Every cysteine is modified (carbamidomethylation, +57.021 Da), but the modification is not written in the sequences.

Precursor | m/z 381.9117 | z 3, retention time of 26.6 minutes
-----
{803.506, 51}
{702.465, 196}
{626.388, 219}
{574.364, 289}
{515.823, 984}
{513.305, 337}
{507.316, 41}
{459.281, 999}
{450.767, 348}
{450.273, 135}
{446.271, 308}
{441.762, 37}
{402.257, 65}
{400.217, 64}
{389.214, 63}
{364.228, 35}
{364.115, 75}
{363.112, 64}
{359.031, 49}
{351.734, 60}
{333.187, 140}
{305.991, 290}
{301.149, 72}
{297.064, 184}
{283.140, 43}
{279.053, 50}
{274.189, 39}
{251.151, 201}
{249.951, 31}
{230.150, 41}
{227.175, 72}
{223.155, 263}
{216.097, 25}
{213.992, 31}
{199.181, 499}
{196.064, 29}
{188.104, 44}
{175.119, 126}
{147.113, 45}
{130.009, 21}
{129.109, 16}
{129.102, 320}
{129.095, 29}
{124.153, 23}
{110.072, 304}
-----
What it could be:
  IINTKKLSAR	0.99
Calculated monoisotopic mass: 1142.7135 Da | Mass error: -0.2 ppm | Intensity explained: 60% | Bonds covered: 8 of 9 | Observed mass: 1142.713 Da | Order not fixed by the main ion series: S8-A9
Assignments:
y8(2+)	459.28
y9(2+)	515.82
a2	199.18
y8-NH3(2+)	450.77
y4	446.27
y5	574.36
y6	702.47
y3	333.19
y8-H2O(2+)	450.27
y1	175.12
b2	227.18
y7(2+)	402.26
y6(2+)	351.73
y7	803.51
NT-CO internal	188.10
y9-NH3(2+)	507.32
TK internal	230.15
NT internal	216.10

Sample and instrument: The sample under study is from Homo sapiens. Protease for the digest: trypsin. Fragment ions were generated by HCD.